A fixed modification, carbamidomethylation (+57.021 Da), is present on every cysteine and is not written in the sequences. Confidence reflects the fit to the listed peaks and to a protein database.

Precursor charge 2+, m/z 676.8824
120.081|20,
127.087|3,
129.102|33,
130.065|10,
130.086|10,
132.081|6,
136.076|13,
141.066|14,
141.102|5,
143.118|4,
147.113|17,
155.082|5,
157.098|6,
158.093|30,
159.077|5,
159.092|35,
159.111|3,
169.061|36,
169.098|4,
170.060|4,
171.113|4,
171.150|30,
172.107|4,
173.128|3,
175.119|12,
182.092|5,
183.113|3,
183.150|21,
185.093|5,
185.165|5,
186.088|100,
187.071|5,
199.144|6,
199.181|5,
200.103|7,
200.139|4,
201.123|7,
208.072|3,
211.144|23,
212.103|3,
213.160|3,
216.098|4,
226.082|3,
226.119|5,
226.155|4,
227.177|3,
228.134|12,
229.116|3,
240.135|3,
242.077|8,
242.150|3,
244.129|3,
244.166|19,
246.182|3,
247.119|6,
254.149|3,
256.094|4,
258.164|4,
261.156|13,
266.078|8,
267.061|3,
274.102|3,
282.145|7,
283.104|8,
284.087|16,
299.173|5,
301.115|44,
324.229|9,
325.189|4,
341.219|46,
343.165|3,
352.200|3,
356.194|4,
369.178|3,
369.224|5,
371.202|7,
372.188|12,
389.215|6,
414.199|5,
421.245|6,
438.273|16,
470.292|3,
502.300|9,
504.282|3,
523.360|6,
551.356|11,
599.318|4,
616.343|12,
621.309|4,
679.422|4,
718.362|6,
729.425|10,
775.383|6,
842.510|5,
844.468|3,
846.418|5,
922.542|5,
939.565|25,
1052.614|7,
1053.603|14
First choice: NADLPLLNLQNK (confidence 99%)
Mods: none | Molecular formula: C59H101N17O19 | Theoretical neutral mass: 1351.7460 Da | Mass error: +3.2 ppm | Share of listed intensity explained: 50% | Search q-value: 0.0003 | Protein: Trypsin domain/PDZ domain protein (TDE_1343, Q73N13)
Marked peaks: 129.102 is y1-H2O | 130.086 is y1-NH3 | 147.113 is y1 | 158.093 is a2 | 169.061 is b2-NH3 | 186.088 is b2 | 244.129 is y2-NH3 | 261.156 is y2 | 283.104 is b3-H2O | 284.087 is b3-NH3 | 301.115 is b3 | 324.229 is internal-LPL | 341.219 is internal-LLN | 356.194 is internal-NLQ | 371.202 is y3-H2O | 372.188 is y3-NH3 | 389.215 is y3 | 414.199 is b4 | 438.273 is internal-PLLN | 502.300 is y4 | 551.356 is internal-PLLNL | 599.318 is y5-NH3 | 616.343 is y5 | 729.425 is y6 | 842.510 is y7 | 922.542 is y8-NH3 | 939.565 is y8

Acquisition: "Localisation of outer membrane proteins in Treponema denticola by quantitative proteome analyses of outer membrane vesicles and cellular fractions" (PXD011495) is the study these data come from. Sample species: Treponema denticola ATCC 35405. Sample details: strain: ATCC 35405. Peptides were generated by digestion with trypsin. Fragmentation: HCD; instrument: Q Exactive.